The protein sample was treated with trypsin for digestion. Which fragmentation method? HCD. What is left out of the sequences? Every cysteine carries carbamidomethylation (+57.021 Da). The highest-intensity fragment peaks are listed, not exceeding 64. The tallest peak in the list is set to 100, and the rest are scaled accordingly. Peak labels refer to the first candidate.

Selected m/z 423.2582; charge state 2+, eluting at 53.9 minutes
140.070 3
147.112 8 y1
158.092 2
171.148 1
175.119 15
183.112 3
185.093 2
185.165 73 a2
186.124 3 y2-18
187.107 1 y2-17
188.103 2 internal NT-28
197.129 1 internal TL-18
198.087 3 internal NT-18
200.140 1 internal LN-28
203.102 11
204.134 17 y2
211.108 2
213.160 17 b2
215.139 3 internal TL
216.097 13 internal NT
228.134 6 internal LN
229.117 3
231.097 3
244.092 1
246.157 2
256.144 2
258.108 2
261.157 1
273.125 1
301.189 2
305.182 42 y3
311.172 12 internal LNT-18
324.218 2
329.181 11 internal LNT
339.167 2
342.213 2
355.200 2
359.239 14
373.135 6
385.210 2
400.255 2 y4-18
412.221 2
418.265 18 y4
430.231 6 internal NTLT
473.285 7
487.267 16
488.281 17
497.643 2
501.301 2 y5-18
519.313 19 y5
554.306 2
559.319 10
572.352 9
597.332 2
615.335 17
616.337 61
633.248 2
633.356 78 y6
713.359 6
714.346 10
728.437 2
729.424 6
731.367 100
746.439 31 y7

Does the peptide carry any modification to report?
No, none to report.

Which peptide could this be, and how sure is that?
VLNTLTGK - near certain, 99%

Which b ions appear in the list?
b2.